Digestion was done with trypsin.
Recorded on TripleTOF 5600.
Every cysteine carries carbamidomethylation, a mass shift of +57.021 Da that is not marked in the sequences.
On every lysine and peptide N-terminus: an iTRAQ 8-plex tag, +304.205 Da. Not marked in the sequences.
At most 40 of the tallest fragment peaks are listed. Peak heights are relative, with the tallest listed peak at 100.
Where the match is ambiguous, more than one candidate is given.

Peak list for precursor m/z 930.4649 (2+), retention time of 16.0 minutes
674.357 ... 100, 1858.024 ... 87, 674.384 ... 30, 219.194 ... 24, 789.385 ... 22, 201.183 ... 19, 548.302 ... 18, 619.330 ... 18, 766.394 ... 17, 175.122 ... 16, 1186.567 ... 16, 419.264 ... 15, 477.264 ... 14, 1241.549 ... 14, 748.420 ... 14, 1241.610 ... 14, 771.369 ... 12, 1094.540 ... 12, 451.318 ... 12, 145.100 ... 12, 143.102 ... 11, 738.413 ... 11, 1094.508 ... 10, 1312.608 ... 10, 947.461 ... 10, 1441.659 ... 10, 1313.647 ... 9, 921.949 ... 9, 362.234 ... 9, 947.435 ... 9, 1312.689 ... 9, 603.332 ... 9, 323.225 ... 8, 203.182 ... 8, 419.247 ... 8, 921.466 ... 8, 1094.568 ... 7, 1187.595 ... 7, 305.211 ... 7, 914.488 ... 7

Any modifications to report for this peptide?
Yes. What should be reported: deamidation on N8.

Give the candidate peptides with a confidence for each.
NEAFFSAN(deam)AAAQASR [firm, 99%]

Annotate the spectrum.
175.12 → y(1)
305.21 → whole tag
548.30 → b(2)
603.33 → y(6)
619.33 → b(3)
674.36 → y(7)
738.41 → a(4)
766.39 → b(4)
771.37 → y(8)-H2O
789.39 → y(8)
921.47 → precursor-H2O 2+
921.95 → precursor-NH3 2+
947.46 → y(10)
1094.51 → y(11)
1186.57 → b(8)
1241.61 → y(12)
1312.61 → y(13)
1441.66 → y(14)